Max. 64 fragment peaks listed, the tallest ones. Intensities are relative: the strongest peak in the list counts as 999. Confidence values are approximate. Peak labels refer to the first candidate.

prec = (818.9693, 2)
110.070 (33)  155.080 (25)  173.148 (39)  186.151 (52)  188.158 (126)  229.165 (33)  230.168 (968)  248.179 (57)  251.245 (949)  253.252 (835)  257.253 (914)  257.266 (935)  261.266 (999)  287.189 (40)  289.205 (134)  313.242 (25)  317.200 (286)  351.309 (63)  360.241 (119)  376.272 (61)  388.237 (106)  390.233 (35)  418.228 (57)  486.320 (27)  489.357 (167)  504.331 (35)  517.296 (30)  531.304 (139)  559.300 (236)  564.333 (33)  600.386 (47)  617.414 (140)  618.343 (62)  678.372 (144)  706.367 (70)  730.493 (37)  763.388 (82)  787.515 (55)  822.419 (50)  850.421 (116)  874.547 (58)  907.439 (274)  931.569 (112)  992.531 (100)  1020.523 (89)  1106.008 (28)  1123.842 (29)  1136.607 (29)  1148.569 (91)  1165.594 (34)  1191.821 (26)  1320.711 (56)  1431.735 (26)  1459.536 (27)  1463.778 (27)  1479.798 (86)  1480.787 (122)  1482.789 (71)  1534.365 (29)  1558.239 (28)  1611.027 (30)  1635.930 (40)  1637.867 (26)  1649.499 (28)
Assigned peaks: intact tag 230.168, a1 289.205, b1 317.200, a2 360.241, b2 388.237, y2 489.357, y8-NH3++ 531.304, b4 559.300, y3-NH3 600.386, y3 617.414, a5 678.372, b5 706.367, y4 730.493, b6 763.388, y5 787.515, a7 822.419, b7 850.421, y6 874.547, b8 907.439, y7 931.569, a9 992.531, b9 1020.523
Suggested sequence: [TMT6plex]-SAGNFGSGIQK[TMT6plex]L (0.99)
Calculated mass: 1635.9350 Da | Error: -6.7 ppm | Bonds covered: 9 of 11 | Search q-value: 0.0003 | Taxon: Mytilus galloprovincialis | Neutral mass: 1635.924 Da

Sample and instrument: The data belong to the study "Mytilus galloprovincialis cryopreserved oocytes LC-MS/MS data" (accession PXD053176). The sample material stems from Mytilus galloprovincialis. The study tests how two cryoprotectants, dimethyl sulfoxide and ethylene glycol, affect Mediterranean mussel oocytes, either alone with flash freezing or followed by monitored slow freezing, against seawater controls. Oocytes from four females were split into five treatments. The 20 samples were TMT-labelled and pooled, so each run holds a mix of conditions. Conditions of this sample: material: oocytes; multiplexed conditions: seawater control, DMSO 1.5 M, ethylene glycol 1.5 M, each cryoprotectant with flash freezing or monitored slow freezing; fraction: 7. The protease used was trypsin. The peptides were measured on LTQ Orbitrap Elite.